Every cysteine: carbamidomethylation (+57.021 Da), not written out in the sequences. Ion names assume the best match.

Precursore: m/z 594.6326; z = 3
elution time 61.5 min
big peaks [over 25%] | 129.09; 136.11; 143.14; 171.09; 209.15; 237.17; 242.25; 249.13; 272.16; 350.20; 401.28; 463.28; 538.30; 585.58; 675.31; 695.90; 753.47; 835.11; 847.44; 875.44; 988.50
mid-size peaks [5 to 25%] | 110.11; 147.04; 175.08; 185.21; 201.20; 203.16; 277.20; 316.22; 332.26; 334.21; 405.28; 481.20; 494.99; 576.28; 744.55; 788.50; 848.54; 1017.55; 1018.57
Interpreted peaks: 175.08 y1 +R, 272.16 y2 +P, 401.28 y3 +E, 201.20 y3++, 538.30 y4 +H, 675.31 y5 +H, 788.50 y6 +L, 875.44 y7 +S, 988.50 y8 +L, 494.99 y8++, 695.90 y12++, 753.47 y13++ +D, 835.11 y14++ +Y, 277.20 b2 +IY, 744.55 y13-H2O++, 576.28 b5-H2O, 249.13 a2, 110.11 imm(H), 136.11 imm(Y)
ID: IYDSDSILSLHHEPR
Confidence: confident
Other possibilities: none found
PTMs: none | Monoisotopic mass: 1780.8744 Da | Mass error: +0.9 ppm | Bonds covered: 11 of 14 | Precursor neutral mass: 1780.876 Da | Residues whose order the peaks leave open: S4-I7

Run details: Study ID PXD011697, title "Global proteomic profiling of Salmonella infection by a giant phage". Biological source: Salmonella phage SPN3US. Digestion: trypsin. The instrument used was Orbitrap Fusion Lumos. Fragment m/z values are accurate only to about 0.5.